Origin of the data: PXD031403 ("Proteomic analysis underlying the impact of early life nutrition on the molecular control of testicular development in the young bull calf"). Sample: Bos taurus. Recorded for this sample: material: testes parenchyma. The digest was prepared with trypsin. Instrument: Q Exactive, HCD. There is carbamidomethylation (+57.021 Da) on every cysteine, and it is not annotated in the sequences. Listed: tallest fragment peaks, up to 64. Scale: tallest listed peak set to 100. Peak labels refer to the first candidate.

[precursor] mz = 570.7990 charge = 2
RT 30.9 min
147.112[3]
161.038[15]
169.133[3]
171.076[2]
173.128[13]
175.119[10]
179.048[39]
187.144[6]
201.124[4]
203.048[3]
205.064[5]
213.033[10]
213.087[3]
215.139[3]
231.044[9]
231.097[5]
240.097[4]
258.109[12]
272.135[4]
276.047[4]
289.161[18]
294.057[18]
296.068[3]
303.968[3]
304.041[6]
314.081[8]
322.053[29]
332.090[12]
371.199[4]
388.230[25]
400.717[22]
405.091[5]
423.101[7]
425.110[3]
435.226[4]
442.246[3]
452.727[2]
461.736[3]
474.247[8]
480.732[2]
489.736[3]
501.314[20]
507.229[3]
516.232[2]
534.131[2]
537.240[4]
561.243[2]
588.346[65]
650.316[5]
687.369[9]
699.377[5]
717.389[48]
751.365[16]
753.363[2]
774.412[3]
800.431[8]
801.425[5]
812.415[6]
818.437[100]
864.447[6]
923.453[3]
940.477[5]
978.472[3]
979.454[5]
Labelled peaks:
* 147.112 = y1
* 812.415 = y7
* 940.477 = y8
* 201.124 = b2
* 923.453 = y8-NH3
* 461.736 = y8-H2O(2+)
* 173.128 = a2
Assignment: SLQTNTYSVK
Conf.: tentative
Precursor neutral mass: 1139.583 Da